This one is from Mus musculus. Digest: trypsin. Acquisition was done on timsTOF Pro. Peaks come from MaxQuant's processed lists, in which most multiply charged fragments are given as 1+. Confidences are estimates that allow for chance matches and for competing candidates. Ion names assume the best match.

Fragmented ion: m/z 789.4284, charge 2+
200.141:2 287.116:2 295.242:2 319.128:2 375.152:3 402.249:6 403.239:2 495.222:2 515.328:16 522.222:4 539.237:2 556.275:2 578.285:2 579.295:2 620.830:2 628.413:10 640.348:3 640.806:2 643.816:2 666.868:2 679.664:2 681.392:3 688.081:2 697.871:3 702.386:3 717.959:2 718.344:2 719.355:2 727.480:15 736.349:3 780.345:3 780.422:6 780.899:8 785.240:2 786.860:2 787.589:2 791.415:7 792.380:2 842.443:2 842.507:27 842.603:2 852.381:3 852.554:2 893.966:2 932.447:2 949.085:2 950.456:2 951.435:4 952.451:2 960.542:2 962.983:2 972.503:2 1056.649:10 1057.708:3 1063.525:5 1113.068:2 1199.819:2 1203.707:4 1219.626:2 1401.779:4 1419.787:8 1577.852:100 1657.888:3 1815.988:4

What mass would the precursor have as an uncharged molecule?
Mass (neutral) 1576.842 Da, computed as (m/z − 1.00728) × 2.

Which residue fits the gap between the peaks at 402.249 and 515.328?
Here the gap is 113.079, a match for leucine or isoleucine (L/I) with its residue mass of 113.084.

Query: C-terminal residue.
Arginine, symbol R.

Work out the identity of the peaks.
402.249 (y3); 515.328 (y4); 628.413 (y5); 727.480 (y6); 842.507 (y7); 1056.649 (y8); 1203.707 (y9); 666.868 (y10²⁺); 1419.787 (y11); 375.152 (b4); 522.222 (b5); 736.349 (b6); 950.456 (b8); 1063.525 (b9); 702.386 (b12²⁺); 1401.779 (y11-H2O); 718.344 (b6-H2O); 932.447 (b8-H2O); 780.422 (precursor-H2O²⁺); 1577.852 (precursor); 578.285 (int(SEFK[hydroxyisobutyryl]))

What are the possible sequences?
ASSEFK[hydroxyisobutyryl]DVLLNLR
Reliability: highly likely
Alternative assignments: none found

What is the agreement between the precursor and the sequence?
Calculation gives m/z 789.4303, hence an error of -2.4 ppm.